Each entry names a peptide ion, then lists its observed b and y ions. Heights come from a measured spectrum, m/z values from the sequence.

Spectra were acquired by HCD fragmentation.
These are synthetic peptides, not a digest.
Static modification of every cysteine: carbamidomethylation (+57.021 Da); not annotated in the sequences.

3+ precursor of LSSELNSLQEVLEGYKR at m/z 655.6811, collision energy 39
175.1190 603 [y_1]
201.1234 469 [b_2]
262.1530 22 [y_4²⁺]
288.1554 16 [b_3]
303.2139 142 [y_2]
417.1980 137 [b_4]
432.7505 29 [y_7²⁺]
466.2773 99 [y_3]
497.2718 16 [y_8²⁺]
523.2987 936 [y_4]
530.2820 33 [b_5]
561.3011 45 [y_9²⁺]
617.8431 64 [y_10²⁺]
644.3250 36 [b_6]
652.3413 697 [y_5]
661.3591 63 [y_11²⁺]
718.3806 69 [y_12²⁺]
731.3570 49 [b_7]
765.4254 1000 [y_6]
774.9227 49 [y_13²⁺]
839.4440 15 [y_14²⁺]
864.4938 709 [y_7]
993.5364 828 [y_8]
1121.5950 841 [y_9]
1234.6790 237 [y_10]
1321.7111 293 [y_11]
1435.7540 209 [y_12]
1548.8380 23 [y_13]

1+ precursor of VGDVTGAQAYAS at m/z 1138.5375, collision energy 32
157.0972 54 [b_2]
177.0870 54 [y_2]
272.1241 1000 [b_3]
371.1925 227 [b_4]
472.2402 281 [b_5]
529.2617 209 [b_6]
539.2460 114 [y_5]
600.2988 559 [b_7]
610.2831 45 [y_6]
728.3574 431 [b_8]
768.3522 27 [y_8]
799.3945 573 [b_9]
962.4578 70 [b_10]
1033.4949 31 [b_11]

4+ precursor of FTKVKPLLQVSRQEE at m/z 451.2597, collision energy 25
148.0604 435 [y_1]
249.1234 159 [b_2]
352.5586 115 [b_9³⁺]
377.2183 30 [b_3]
407.7629 154 [b_7²⁺]
414.5921 63 [b_11³⁺]
464.3049 416 [b_8²⁺]
466.6258 147 [b_12³⁺]
476.2867 65 [b_4]
509.3120 265 [b_13³⁺]
528.3342 492 [b_9²⁺]
552.3210 1000 [y_14³⁺]
552.3262 1000 [b_14³⁺]
561.2627 141 [y_4]
577.8684 125 [b_10²⁺]
648.2947 413 [y_5]
747.3632 129 [y_6]
927.6026 24 [b_8]

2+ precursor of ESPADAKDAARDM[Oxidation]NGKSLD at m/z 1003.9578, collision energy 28
500.1987 137 [b_5]
571.2358 112 [b_6]
754.3621 999 [y_14²⁺]
780.3557 222 [y_7]
811.8755 156 [y_15²⁺]
814.3577 299 [b_8]
837.3810 926 [b_16²⁺]
880.8970 433 [b_17²⁺]
895.9205 960 [y_17²⁺]
937.4391 1000 [b_18²⁺]
939.4365 592 [y_18²⁺]
1193.5579 283 [y_11]
1227.5601 224 [b_12]
1308.5848 288 [y_12]

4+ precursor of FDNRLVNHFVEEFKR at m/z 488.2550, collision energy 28
152.1106 10 [y_2²⁺]
175.1190 216 [y_1]
225.6448 587 [y_3²⁺]
263.1026 98 [b_2]
267.1270 23 [b_4²⁺]
290.1661 74 [y_4²⁺]
303.2139 140 [y_2]
323.6690 40 [b_5²⁺]
332.8385 16 [b_8³⁺]
354.6874 45 [y_5²⁺]
364.5259 200 [y_8³⁺]
373.2032 36 [b_6²⁺]
381.8613 46 [b_9³⁺]
402.5403 88 [y_9³⁺]
404.2216 160 [y_6²⁺]
414.8841 20 [b_10³⁺]
430.2247 39 [b_7²⁺]
435.5630 15 [y_10³⁺]
450.2823 160 [y_3]
457.8983 54 [b_11³⁺]
477.7558 417 [y_7²⁺]
498.7541 372 [b_8²⁺]
525.2914 35 [y_12³⁺]
533.2466 44 [b_4]
546.2853 341 [y_8²⁺]
563.3057 461 [y_13³⁺]
572.2883 177 [b_9²⁺]
579.3250 163 [y_4]
601.6481 1000 [y_14³⁺]
603.3067 241 [y_9²⁺]
621.8226 100 [b_10²⁺]
646.3307 108 [b_5]
652.8409 25 [y_10²⁺]
686.3439 183 [b_11²⁺]
708.3675 240 [y_5]
709.3830 114 [y_11²⁺]
745.3992 75 [b_6]
750.8651 206 [b_12²⁺]
807.4359 183 [y_6]
859.4421 144 [b_7]
954.5043 84 [y_7]
996.5010 15 [b_8]

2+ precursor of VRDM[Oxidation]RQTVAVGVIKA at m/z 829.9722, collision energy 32
218.1499 492 [y_2]
256.1768 136 [b_2]
331.2340 177 [y_3]
371.2037 1000 [b_3]
487.3239 122 [y_5]
615.3246 241 [b_11²⁺]
664.8588 465 [b_12²⁺]
721.4008 526 [b_13²⁺]
785.4483 967 [b_14²⁺]
1288.7406 245 [y_12]